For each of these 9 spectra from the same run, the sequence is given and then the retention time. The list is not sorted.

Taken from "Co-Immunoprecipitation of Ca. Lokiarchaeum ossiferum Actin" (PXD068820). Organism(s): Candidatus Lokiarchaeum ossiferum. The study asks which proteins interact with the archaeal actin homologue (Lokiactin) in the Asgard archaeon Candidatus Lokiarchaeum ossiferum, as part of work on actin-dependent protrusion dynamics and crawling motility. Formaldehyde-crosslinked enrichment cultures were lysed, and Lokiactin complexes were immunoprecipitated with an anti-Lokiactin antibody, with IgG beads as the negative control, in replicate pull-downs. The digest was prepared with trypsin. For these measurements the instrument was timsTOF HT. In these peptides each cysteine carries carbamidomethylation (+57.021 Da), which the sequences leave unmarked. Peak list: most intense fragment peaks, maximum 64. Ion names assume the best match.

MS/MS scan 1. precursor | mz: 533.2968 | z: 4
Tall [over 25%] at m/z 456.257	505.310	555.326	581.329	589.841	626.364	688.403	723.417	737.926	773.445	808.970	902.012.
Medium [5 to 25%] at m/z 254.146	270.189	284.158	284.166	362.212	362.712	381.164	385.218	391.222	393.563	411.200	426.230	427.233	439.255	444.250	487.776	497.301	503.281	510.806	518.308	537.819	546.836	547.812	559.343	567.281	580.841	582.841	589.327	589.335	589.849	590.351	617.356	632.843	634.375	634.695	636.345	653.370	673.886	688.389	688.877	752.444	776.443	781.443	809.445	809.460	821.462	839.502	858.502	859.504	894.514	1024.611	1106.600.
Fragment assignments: y7^2+ at 362.212 | y3 at 385.218 | y4 at 456.257 | y5 at 555.326 | b6-H2O at 567.281 | y6 at 626.364 | y13^2+ at 688.389 | y7 at 723.417 | y14^2+ at 737.926 | y15^2+ at 773.445 | y16^2+ at 808.970 | y17^2+ at 858.502 | y18^2+ at 902.012 | y11 at 1106.600
Top candidate: ETPSVAAVIRPTQGPAVATHK (0.99)
Recorded at 35.7 min

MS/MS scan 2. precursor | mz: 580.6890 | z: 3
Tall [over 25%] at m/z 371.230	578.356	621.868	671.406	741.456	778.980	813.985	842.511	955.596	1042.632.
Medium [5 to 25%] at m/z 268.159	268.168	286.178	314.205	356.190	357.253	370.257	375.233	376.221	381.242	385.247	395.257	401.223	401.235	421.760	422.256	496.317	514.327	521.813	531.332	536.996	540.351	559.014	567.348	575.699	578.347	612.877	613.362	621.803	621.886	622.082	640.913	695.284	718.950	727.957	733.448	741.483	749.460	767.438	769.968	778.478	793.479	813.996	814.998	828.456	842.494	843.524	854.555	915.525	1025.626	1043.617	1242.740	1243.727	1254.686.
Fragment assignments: b3-H2O at 268.168 | b3 at 286.178 | y6^2+ at 371.230 | b4-H2O at 381.242 | int(ATLV) at 385.247 | y7^2+ at 421.760 | y9^2+ at 521.813 | y4 at 531.332 | b6-H2O at 567.348 | y10^2+ at 578.356 | y11-H2O^2+ at 612.877 | y11-NH3^2+ at 613.362 | y11^2+ at 621.868 | y12^2+ at 671.406 | y13-H2O^2+ at 718.950 | y13^2+ at 727.957 | y6 at 741.456 | y14-NH3^2+ at 769.968 | y14^2+ at 778.478 | y15^2+ at 813.996 | y7 at 842.511 | y8 at 955.596 | y9 at 1042.632 | y11 at 1242.740
Top candidate: IATLVSLSLTPLRIDK (0.99)
Recorded at 58.3 min

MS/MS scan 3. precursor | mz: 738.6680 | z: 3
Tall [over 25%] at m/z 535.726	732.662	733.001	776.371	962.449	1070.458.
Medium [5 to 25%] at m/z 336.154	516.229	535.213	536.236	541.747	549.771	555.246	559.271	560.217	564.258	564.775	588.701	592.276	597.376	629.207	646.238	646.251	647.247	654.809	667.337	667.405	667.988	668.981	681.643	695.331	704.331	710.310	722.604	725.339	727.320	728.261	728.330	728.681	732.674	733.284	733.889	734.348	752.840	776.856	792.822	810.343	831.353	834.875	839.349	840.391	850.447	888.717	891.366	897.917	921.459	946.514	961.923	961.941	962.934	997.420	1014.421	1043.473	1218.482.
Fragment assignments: b8^2+ at 516.229 | b4 at 535.213 | y8^2+ at 535.726 | b9-NH3^2+ at 564.258 | y9^2+ at 592.276 | b5-NH3 at 646.251 | y5 at 695.331 | parent-H2O^3+ at 732.662 | parent-NH3^3+ at 733.001 | y12^2+ at 776.371 | y6 at 810.343 | b13-H2O^2+ at 831.353 | y13^2+ at 840.391 | b15-NH3^2+ at 961.923 | y15^2+ at 961.941 | y15^2+ M+1 at 962.449 | b8-NH3 at 1014.421 | y16^2+ at 1043.473 | y8 at 1070.458
Top candidate: QYENQPDRIPYDCPYQK (0.99)
Recorded at 32.0 min

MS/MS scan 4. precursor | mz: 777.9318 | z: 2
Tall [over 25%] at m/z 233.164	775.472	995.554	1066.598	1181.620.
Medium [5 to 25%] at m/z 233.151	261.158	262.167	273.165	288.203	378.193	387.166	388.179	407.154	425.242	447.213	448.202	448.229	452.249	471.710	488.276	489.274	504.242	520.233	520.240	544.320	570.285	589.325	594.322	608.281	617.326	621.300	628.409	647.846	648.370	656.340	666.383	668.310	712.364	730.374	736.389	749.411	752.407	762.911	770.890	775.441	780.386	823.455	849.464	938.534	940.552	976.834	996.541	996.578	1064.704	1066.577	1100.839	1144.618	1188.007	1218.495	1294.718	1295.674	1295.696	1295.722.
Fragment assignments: a2 at 233.164 | b2 at 261.158 | int(DAGY) at 407.154 | y4 at 452.249 | b4 at 489.274 | b6 at 617.326 | y12^2+ at 647.846 | y7 at 775.472 | b7 at 780.386 | y8 at 938.534 | y9 at 995.554 | y10 at 1066.598 | y11 at 1181.620 | y12 at 1294.718 | y12 M+1 at 1295.722
Top candidate: IFIDAGYPIIFASK (0.99)
Recorded at 60.9 min

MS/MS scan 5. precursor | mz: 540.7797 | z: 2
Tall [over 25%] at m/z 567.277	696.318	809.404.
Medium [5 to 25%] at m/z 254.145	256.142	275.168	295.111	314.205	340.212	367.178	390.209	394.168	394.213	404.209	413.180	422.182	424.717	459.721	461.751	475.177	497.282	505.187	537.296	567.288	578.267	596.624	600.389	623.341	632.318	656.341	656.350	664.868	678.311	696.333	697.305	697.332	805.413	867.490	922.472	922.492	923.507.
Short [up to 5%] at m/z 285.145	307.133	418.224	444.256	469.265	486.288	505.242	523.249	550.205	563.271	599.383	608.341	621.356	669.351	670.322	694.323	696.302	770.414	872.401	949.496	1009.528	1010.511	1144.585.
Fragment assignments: b3-H2O at 254.145 | y3 at 275.168 | int(SLL) at 314.205 | y4 at 404.209 | y8^2+ at 461.751 | y5 at 567.277 | y6-H2O at 678.311 | y6 at 696.318 | y7 at 809.404 | y8 at 922.492 | y9 at 1009.528
Top candidate: ASLLEYEAGK (0.99)
Recorded at 34.7 min

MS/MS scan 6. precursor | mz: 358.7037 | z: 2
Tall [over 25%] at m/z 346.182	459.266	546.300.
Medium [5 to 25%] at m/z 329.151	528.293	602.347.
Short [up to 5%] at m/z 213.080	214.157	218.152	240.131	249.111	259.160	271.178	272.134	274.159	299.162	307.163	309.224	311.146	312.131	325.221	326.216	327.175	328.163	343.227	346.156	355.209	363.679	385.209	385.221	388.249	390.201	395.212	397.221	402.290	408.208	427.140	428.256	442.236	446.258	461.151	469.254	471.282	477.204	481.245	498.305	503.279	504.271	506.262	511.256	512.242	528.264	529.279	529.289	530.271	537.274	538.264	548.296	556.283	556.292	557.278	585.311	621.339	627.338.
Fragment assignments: b3-H2O at 240.131 | y2-NH3 at 272.134 | y3-NH3 at 329.151 | y3 at 346.182 | b5 at 428.256 | y4-NH3 at 442.236 | y4 at 459.266 | y5-H2O at 528.293 | y5-NH3 at 529.279 | y5 at 546.300
Top candidate: GLSLGNR (0.99)
Recorded at 24.2 min

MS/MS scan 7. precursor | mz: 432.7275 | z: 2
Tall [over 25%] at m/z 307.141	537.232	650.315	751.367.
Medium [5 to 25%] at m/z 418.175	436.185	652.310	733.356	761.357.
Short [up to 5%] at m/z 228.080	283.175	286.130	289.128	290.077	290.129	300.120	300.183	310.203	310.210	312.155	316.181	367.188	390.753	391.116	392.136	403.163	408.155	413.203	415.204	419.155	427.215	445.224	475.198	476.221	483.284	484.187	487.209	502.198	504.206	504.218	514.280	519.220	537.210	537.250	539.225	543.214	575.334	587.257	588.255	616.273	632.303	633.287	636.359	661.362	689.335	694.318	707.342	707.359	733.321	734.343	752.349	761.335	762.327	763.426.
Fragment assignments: int(EC) at 290.077 | y2 at 307.141 | b3-H2O at 310.210 | y3-H2O at 418.175 | y3-NH3 at 419.155 | y3 at 436.185 | y4-H2O at 519.220 | y4 at 537.232 | y5-H2O at 632.303 | y5-NH3 at 633.287 | y5 at 650.315 | y6-H2O at 733.356 | y6-NH3 at 734.343 | y6 at 751.367
Top candidate: ITITECK (0.99)
Recorded at 23.0 min

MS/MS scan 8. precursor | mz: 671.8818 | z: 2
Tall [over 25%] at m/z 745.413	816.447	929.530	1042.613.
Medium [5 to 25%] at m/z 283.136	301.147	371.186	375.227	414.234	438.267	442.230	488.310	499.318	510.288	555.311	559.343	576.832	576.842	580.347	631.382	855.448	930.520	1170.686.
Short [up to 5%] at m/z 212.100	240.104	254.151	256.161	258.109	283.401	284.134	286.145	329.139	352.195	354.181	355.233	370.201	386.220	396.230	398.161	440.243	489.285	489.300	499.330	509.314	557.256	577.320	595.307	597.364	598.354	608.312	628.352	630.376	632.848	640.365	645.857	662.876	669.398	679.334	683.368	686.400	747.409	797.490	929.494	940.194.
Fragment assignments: int(ADA) at 258.109 | b3-H2O at 283.136 | b3 at 301.147 | int(QIL) at 355.233 | y3 at 375.227 | b4-H2O at 396.230 | b4 at 414.234 | y4 at 488.310 | b5-H2O at 509.314 | b5-NH3 at 510.288 | y5 at 559.343 | y11-H2O^2+ at 576.832 | y11-NH3^2+ at 577.320 | b6-H2O at 580.347 | b6 at 598.354 | y6 at 630.376 | parent-H2O^2+ at 662.876 | y7 at 745.413 | y8 at 816.447 | b9 at 855.448 | y9 at 929.530 | y10 at 1042.613 | y11 at 1170.686
Top candidate: ATQILADAALLDK (0.99)
Recorded at 47.6 min

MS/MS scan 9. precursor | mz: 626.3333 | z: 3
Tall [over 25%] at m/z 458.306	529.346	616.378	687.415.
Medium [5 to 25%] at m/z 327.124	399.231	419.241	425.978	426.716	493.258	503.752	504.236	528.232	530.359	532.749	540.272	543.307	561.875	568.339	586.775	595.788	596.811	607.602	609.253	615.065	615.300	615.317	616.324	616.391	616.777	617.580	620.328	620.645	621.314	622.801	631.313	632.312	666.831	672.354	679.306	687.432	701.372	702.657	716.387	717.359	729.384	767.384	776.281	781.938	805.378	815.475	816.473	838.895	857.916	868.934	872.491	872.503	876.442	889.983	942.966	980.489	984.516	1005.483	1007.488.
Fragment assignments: y8-H2O^2+ at 399.231 | y4 at 458.306 | y5 at 529.346 | b5 at 543.307 | b11-H2O^2+ at 586.775 | b11^2+ at 595.788 | y6 at 616.378 | parent-H2O^3+ at 620.328 | parent-NH3^3+ at 620.645 | b12-NH3^2+ at 622.801 | b12^2+ at 631.313 | b6 at 672.354 | y7 at 687.415 | y14^2+ at 717.359 | b7 at 729.384 | y8 at 815.475 | y9 at 872.491 | b8 at 876.442 | y10-NH3 at 984.516 | b9 at 1005.483
Top candidate: VTDKVEGFEGQASALLGR (0.99)
Recorded at 45.2 min